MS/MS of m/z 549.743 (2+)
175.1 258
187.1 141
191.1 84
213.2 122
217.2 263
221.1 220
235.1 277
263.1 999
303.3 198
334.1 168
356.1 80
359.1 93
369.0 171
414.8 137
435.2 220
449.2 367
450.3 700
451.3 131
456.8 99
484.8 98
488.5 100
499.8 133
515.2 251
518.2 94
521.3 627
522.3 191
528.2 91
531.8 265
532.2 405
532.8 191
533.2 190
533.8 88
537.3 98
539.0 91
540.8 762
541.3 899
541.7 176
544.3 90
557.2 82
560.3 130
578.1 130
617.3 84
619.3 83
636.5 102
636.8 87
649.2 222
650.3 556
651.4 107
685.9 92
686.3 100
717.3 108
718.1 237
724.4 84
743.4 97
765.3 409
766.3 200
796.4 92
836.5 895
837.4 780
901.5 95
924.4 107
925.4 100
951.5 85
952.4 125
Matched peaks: 175.1 -> y1 +R, 303.3 -> y2 +Q, 450.3 -> y3 +F, 521.3 -> y4 +A, 650.3 -> y5 +E, 765.3 -> y6 +D, 836.5 -> y7 +A, 951.5 -> y8 +D, 263.1 -> b2 +FD, 334.1 -> b3 +A, 449.2 -> b4 +D, 578.1 -> b5 +E, 649.2 -> b6 +A, 796.4 -> b7 +F, 924.4 -> b8 +Q, 235.1 -> a2, 540.8 -> prec-H2O²⁺, 451.3 -> y3 isotope, 522.3 -> y4 isotope, 651.4 -> y5 isotope, 766.3 -> y6 isotope
Putative peptide: FDADEAFQR - very high, 99%
Modifications: none
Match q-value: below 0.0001
From protein: arginine--tRNA ligase (AB1Y20_010205, A0AB34K6G7)
Species: Prymnesium parvum
Neutral mass: 1097.471 Da

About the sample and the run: The sample originates from Prymnesium parvum. Sample conditions: strain: 12B1; material: lyophilized cell pellet; extract: tryptic peptides (urea/SDS lysate). Digestion: trypsin. The mass spectrometer used was Orbitrap Fusion, with CID as the fragmentation method. Fragment tolerance: 0.5 m/z.